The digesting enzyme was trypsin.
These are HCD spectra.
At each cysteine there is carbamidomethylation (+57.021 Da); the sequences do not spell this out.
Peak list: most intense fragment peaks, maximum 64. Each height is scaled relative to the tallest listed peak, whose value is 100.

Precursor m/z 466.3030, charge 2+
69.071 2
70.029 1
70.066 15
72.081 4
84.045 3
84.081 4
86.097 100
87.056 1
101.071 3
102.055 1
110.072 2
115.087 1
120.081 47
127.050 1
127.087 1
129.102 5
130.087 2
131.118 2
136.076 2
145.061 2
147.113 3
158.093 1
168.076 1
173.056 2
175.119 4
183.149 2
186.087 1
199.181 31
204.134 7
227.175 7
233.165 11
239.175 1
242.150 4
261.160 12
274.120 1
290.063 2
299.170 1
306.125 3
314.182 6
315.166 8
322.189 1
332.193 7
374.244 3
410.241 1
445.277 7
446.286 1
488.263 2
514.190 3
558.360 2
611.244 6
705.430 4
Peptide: LIFIIQGK (99%)
PTMs: none | Chemical formula: C46H78N10O10 | Calculated monoisotopic mass: 930.5902 Da | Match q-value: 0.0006 | Neutral mass: 930.591 Da | Termini: one end was not made by the enzyme
Fragment ions:
* 84.045 = Q-NH3 immonium
* 84.081 = K-NH3 immonium
* 86.097 = L/I immonium
* 101.071 = Q immonium
* 120.081 = F immonium
* 129.102 = y(1)-H2O
* 130.087 = y(1)-NH3
* 147.113 = y(1)
* 158.093 = int. QG-CO
* 186.087 = int. QG
* 199.181 = a(2)
* 204.134 = y(2)
* 227.175 = b(2)
* 233.165 = int. IF-CO
* 242.150 = int. IQ
* 261.160 = int. IF
* 299.170 = int. IQG
* 314.182 = y(3)-H2O
* 315.166 = y(3)-NH3
* 332.193 = y(3)
* 374.244 = b(3)
* 445.277 = y(4)
* 558.360 = y(5)
* 705.430 = y(6)